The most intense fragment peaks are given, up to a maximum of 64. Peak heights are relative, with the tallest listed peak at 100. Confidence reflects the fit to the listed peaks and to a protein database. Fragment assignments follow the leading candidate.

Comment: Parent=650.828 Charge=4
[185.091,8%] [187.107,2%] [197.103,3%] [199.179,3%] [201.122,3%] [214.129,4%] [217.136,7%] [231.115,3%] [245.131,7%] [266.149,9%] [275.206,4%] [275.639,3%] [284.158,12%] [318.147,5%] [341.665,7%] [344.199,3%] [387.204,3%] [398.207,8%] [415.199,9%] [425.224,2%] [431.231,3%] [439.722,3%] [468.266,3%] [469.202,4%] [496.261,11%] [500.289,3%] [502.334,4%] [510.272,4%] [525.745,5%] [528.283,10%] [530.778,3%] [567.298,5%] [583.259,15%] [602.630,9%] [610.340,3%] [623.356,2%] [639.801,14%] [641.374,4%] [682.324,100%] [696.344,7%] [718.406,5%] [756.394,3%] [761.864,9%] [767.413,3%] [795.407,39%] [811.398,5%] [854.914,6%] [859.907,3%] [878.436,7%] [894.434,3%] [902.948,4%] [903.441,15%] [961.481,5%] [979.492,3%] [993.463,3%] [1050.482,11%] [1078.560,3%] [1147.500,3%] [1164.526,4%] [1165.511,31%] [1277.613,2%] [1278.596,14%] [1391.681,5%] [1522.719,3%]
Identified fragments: 275.206 y(2) +KK, 502.334 y(4) +NL, 718.406 y(6) +SE, 878.436 y(7) +C(+57.02), 439.722 y(7)^2+, 993.463 y(8) +D, 1050.482 y(9) +G, 525.745 y(9)^2+, 1165.511 y(10) +N(+0.98), 583.259 y(10)^2+, 1278.596 y(11) +L, 639.801 y(11)^2+, 1391.681 y(12) +L, 696.344 y(12)^2+, 1522.719 y(13) +M, 761.864 y(13)^2+, 811.398 y(14)^2+ +V, 854.914 y(15)^2+ +S, 903.441 y(16)^2+ +P, 602.630 y(16)^3+, 214.129 b(2) +GR, 425.224 b(4) +PN, 496.261 b(5) +A, 567.298 b(6) +A, 682.324 b(7) +D, 341.665 b(7)^2+, 795.407 b(8) +L, 398.207 b(8)^2+, 979.492 b(10) +PS, 1078.560 b(11) +V, 1147.500 y(10)-18, 894.434 y(16)-18^2+, 197.103 b(2)-17, 275.639 b(6)-17^2+, 961.481 b(10)-18, 530.778 b(11)-18^2+, 468.266 a(5), 767.413 a(8), 185.091 int PS, 187.107 int SV, 217.136 int ML-28, 231.115 int VM, 245.131 int ML, 266.149 int PSV-18, 284.158 int PSV, 318.147 int SVM, 344.199 int VML, 415.199 int PSVM, 431.231 int SVML, 469.202 int PNAAD, 528.283 int PSVML
Putative peptide: GRPNAADLPSVMLLN(+0.98)GDC(+57.02)SENLKK - near certain
Modifications: deamidation on N15 and carbamidomethylation on C18; Calculated monoisotopic mass: 2599.2734 Da; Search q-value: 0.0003; Protein: Clustered mitochondria protein homolog (Cluh, A0A0R4J140); Protein's organism: Mus musculus; Residues whose order the peaks leave open: G1-R2, P3-N4, S19-E20, N21-L22

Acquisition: Species listed for the study: Homo sapiens and Mus musculus. The protein sample was treated with trypsin for digestion. Analysis was carried out on Q Exactive.